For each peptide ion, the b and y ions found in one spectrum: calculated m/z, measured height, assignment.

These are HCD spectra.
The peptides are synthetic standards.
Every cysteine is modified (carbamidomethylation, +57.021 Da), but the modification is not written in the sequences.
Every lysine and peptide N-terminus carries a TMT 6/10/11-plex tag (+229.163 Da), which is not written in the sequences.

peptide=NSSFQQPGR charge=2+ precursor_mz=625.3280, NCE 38
175.119 ... 685 y1
232.140 ... 68 y2
329.193 ... 808 y3
344.213 ... 534 b1
431.245 ... 288 b2
457.252 ... 178 y4
518.277 ... 644 b3
585.310 ... 164 y5
665.346 ... 753 b4
732.379 ... 164 y6
793.404 ... 1000 b5
819.411 ... 315 y7
906.443 ... 466 y8
921.463 ... 945 b6
1075.537 ... 247 b8

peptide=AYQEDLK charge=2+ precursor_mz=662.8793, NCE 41
301.207 ... 720 b1
376.276 ... 920 y1
464.271 ... 480 b2
489.360 ... 970 y2
592.329 ... 310 b3
604.387 ... 220 y3
721.372 ... 180 b4
836.399 ... 1000 b5
861.488 ... 110 y5
949.483 ... 140 b6
1024.551 ... 160 y6

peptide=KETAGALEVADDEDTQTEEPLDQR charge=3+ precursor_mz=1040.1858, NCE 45
175.119 ... 190 y1
294.218 ... 30 b1^2
303.178 ... 1000 y2
358.739 ... 120 b2^2
409.263 ... 140 b3^2
418.204 ... 40 y3
444.781 ... 190 b4^2
473.292 ... 710 b5^2
508.811 ... 790 b6^2
565.353 ... 370 b7^2
587.428 ... 100 b1
628.341 ... 320 y5
629.874 ... 450 b8^2
679.408 ... 50 b9^2
716.471 ... 100 b2
757.384 ... 60 y6
772.440 ... 20 b11^2
817.518 ... 70 b3
829.954 ... 20 b12^2
886.427 ... 40 y7
888.555 ... 70 b4
945.577 ... 210 b5
1016.614 ... 230 b6
1115.533 ... 20 y9
1129.698 ... 90 b7
1216.580 ... 60 y10
1258.741 ... 100 b8
1331.607 ... 20 y11
1460.650 ... 10 y12

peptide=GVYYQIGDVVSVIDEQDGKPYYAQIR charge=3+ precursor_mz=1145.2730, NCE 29
175.119 ... 235 y1
287.192 ... 118 b1
386.260 ... 177 b2
487.299 ... 118 y4
549.323 ... 177 b3
634.372 ... 59 y8^2
662.882 ... 1000 y9^2
712.387 ... 235 b4
784.425 ... 59 y11^2
840.445 ... 412 b5
848.946 ... 353 y12^2
910.478 ... 471 y7
953.529 ... 235 b6
1010.551 ... 118 b7
1125.578 ... 353 b8
1155.121 ... 118 y18^2
1224.646 ... 118 b9
1241.145 ... 118 y20^2
1262.670 ... 177 b19^2
1323.715 ... 118 b10
1324.757 ... 235 y9
1524.779 ... 59 y24^2
1737.926 ... 118 b14

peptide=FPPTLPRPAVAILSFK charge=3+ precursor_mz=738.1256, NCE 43
376.276 ... 360 y1
377.239 ... 1000 b1
474.291 ... 110 b2
519.819 ... 60 b7^2
523.344 ... 270 y2
568.345 ... 20 b8^2
610.376 ... 430 y3
653.398 ... 30 b10^2
672.392 ... 150 b4
688.916 ... 50 b11^2
714.450 ... 80 y11^2
723.460 ... 300 y4
770.992 ... 40 y12^2
785.476 ... 230 b5
821.516 ... 40 y13^2
836.544 ... 100 y5
870.043 ... 200 y14^2
907.581 ... 110 y6
918.569 ... 640 y15^2
1006.650 ... 30 y7
1174.740 ... 130 y9

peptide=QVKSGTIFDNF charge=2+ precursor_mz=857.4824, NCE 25
280.129 ... 20 y2
358.229 ... 60 b1
457.297 ... 30 b2
530.332 ... 60 b6^2
542.225 ... 30 y4
586.874 ... 210 b7^2
660.408 ... 200 b8^2
717.922 ... 1000 b9^2
774.943 ... 400 b10^2
814.555 ... 30 b3
901.587 ... 10 b4
958.609 ... 10 b5
1059.656 ... 20 b6
1172.740 ... 30 b7
1257.668 ... 20 y9
1319.809 ... 10 b8
1356.736 ... 20 y10
1434.836 ... 10 b9

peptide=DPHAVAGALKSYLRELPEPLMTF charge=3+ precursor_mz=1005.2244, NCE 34
166.086 ... 91 y1
267.134 ... 218 y2
290.158 ... 55 b3^2
325.677 ... 36 b4^2
345.197 ... 1000 b1
375.211 ... 18 b5^2
398.174 ... 36 y3
410.729 ... 18 b6^2
439.240 ... 36 b7^2
442.250 ... 36 b2
474.759 ... 18 b8^2
579.309 ... 109 b3
608.311 ... 109 y5
650.346 ... 127 b4
709.930 ... 91 b10^2
749.414 ... 109 b5
753.446 ... 36 b11^2
820.451 ... 91 b6
834.407 ... 55 y7
834.977 ... 36 b12^2
891.519 ... 36 b13^2
969.570 ... 36 b14^2
977.039 ... 36 y14^2
1033.582 ... 18 y15^2
1034.091 ... 109 b15^2
1090.633 ... 164 b16^2
1097.611 ... 55 y17^2
1133.129 ... 36 y18^2
1182.664 ... 55 y19^2
1203.681 ... 164 b18^2
1218.182 ... 55 y20^2
1286.712 ... 36 y21^2
1308.749 ... 73 b20^2
1335.238 ... 218 y22^2
1345.718 ... 18 y11
1374.270 ... 18 b21^2